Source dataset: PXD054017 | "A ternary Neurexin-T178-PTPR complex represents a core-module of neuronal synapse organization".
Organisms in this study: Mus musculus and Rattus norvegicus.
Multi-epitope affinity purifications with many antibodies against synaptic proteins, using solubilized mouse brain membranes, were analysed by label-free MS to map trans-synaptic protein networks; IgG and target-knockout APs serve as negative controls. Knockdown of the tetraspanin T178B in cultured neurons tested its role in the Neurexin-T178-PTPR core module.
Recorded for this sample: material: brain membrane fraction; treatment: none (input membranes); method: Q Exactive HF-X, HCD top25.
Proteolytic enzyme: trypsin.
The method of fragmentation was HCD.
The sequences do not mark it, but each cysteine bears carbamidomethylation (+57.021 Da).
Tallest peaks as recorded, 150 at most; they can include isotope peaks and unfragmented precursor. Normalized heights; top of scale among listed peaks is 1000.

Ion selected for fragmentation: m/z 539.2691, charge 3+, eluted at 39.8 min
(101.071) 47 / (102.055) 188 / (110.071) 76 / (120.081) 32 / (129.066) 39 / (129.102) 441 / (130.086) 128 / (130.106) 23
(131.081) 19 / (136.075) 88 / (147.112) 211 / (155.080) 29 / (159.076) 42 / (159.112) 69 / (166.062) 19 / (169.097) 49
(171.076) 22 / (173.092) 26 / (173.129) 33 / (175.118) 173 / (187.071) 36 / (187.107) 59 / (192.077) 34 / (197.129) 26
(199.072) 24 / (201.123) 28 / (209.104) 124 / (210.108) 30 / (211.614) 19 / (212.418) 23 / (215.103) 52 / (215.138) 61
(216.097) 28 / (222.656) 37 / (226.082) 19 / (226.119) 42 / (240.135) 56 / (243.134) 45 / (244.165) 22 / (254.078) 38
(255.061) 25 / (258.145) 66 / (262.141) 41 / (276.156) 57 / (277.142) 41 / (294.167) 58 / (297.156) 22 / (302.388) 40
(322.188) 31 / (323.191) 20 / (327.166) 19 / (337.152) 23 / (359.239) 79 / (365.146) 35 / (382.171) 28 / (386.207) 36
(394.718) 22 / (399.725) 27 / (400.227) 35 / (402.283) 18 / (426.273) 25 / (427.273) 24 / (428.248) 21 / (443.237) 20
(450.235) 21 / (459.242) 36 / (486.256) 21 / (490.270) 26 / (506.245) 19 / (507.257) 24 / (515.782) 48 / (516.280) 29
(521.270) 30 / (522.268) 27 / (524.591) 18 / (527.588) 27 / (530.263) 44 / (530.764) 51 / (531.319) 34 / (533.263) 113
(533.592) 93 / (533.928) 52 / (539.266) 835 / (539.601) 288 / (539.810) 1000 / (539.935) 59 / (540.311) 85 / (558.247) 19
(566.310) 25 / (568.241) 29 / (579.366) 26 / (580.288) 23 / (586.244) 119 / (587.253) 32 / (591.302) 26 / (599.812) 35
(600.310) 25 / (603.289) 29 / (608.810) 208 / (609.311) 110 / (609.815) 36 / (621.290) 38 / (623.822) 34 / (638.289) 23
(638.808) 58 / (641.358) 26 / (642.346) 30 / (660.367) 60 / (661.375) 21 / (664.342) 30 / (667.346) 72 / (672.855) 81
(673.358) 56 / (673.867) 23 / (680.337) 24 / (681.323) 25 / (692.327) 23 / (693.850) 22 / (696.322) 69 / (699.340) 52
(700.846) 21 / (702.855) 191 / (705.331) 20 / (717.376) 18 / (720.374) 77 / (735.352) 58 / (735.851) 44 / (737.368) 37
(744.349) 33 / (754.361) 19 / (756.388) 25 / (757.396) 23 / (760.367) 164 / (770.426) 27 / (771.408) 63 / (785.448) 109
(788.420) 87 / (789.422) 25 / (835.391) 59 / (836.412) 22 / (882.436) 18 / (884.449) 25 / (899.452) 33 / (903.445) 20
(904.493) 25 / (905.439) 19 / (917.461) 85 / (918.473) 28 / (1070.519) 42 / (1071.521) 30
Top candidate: (fo)-NEKGEIEQERIDK
Confidence in the match: 0.45
Alternative assignments: (fo)-NEKGEIEQERLDK (0.45); something else (0.10)
The I/L forms fit the peaks equally well.
Marked peaks, assuming the first:
- 101.071: imm Q
- 102.055: imm E
- 129.102: y1-18
- 130.086: y1-17
- 130.106: y1-18 M+1
- 147.112: y1
- 192.077: b3-17(2+)
- 254.078: b2-18
- 255.061: b2-17
- 262.141: y2
- 382.171: b3-18
- 386.207: y6-17(2+)
- 394.718: y6(2+)
- 428.248: int KGEI
- 450.235: y7-18(2+)
- 459.242: y7(2+)
- 507.257: y8-17(2+)
- 515.782: y8(2+)
- 516.280: y8(2+) M+1
- 531.319: y4
- 533.263: parent-18(3+)
- 533.592: parent-18(3+) M+1
- 533.928: parent-18(3+) M+2
- 539.266: parent(3+)
- 539.601: parent(3+) M+1
- 539.935: parent(3+) M+2
- 558.247: a5
- 568.241: b5-18
- 580.288: y9(2+)
- 586.244: b5
- 587.253: b5 M+1
- 599.812: y10-18(2+)
- 600.310: y10-18(2+) M+1
- 608.810: y10(2+)
- 609.311: y10(2+) M+1
- 609.815: y10(2+) M+2
- 621.290: b10(2+)
- 642.346: y5-18
- 660.367: y5
- 661.375: y5 M+1
- 664.342: y11-17(2+)
- 672.855: y11(2+)
- 673.358: y11(2+) M+1
- 673.867: y11(2+) M+2
- 681.323: b6-18
- 699.340: b6
- 735.352: b12(2+)
- 735.851: b12(2+) M+1
- 737.368: y12(2+)
- 770.426: y6-18
- 771.408: y6-17
- 788.420: y6
- 789.422: y6 M+1
- 899.452: y7-18
- 917.461: y7
- 918.473: y7 M+1